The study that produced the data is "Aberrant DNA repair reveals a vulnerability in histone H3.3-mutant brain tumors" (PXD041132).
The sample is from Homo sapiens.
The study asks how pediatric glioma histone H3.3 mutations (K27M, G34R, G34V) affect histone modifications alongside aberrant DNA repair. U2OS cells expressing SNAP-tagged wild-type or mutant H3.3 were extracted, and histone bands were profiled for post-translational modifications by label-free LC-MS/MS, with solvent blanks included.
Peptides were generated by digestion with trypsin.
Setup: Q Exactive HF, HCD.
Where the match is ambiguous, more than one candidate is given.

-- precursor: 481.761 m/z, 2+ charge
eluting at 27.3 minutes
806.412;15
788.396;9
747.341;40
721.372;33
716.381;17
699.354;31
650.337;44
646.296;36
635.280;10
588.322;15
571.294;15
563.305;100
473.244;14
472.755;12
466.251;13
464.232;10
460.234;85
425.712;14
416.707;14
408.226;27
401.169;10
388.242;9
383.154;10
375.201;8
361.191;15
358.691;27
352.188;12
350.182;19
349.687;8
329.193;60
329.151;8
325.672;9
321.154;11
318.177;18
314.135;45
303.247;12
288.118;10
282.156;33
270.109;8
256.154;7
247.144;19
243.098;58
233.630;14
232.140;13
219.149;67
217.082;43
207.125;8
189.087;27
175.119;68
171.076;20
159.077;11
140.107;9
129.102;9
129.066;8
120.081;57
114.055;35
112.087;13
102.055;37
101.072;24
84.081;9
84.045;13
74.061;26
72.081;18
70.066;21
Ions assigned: 175.119 = y1; 388.242 = y3; 588.322 = y5; 716.381 = y6; 358.691 = y6(2+); 408.226 = y7(2+); 247.144 = b2; 375.201 = b3; 788.396 = b7; 571.294 = y5-NH3; 699.354 = y6-NH3; 349.687 = y6-H2O(2+); 350.182 = y6-NH3(2+); 219.149 = a2; 472.755 = precursor-H2O(2+); 473.244 = precursor-NH3(2+); 72.081 = imm V; 84.045 = imm E-H2O; 101.072 = imm Q; 102.055 = imm E; 112.087 = imm R-NH3; 120.081 = imm F
What it could be:
1. FVQAEGRR	fairly confident, 95%
Modifications: none; Backbone bonds with an ion: 5 of 7; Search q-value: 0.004; Protein match: Tumor necrosis factor receptor type 1-associated DEATH domain protein (TRADD, Q15628); Position in protein: 272-279